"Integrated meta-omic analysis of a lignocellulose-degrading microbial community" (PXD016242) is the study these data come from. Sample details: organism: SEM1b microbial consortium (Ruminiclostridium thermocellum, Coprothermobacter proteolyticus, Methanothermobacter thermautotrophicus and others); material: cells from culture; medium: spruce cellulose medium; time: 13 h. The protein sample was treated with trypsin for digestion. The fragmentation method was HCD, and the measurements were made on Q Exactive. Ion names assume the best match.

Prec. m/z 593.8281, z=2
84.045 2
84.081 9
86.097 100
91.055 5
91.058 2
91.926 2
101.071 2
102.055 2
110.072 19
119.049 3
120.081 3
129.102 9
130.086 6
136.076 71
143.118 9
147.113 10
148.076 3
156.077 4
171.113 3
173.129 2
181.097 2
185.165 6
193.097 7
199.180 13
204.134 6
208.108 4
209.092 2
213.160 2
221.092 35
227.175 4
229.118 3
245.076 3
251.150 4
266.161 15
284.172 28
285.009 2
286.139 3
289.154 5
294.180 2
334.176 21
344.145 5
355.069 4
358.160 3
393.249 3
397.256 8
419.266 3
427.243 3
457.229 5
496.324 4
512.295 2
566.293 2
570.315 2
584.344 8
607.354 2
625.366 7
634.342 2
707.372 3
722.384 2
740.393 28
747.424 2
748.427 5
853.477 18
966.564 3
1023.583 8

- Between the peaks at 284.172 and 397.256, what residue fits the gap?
  Subtraction gives 113.084, which matches the residue mass of leucine or isoleucine (L/I) (113.084).

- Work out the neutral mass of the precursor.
  With 1.00728 as the proton mass, (m/z − 1.00728) × 2 = 1185.642 Da.

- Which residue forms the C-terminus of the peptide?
  Lysine, written K.

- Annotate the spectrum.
  y1 147.113; y2 284.172; y3 397.256; y4 496.324; y5 625.366; y6 740.393; y7 853.477; y7^2 427.243; y8 966.564; y9 1023.583; y9^2 512.295; b2 221.092; b3 334.176; y1-18 129.102; y1-17 130.086; y2-18 266.161; y5-18 607.354; y6-18 722.384; a2 193.097; GL-28 internal 143.118; GL internal 171.113; VI-28 internal 185.165; LI-28 internal 199.180; VI internal 213.160; LI internal 227.175; ID internal 229.118; DE internal 245.076; IH internal 251.150; DEV internal 344.145; IDE internal 358.160; IDEV internal 457.229; E-18 immonium 84.045; K-17 immonium 84.081; L/I immonium 86.097; E immonium 102.055; H immonium 110.072; Y immonium 136.076

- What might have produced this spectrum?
  YGLIDEVIHK
Probability correct: 0.99

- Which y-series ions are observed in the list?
  y1, y2, y3, y4, y5, y6, y7, y8 and y9.

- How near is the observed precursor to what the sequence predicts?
  Since the calculated m/z is 593.8270, the error works out to +1.9 ppm.

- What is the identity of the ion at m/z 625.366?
  The ion observed at m/z 625.366 is y5. It represents the last 5 residues (EVIHK), charge 1+.

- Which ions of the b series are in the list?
  b2 and b3.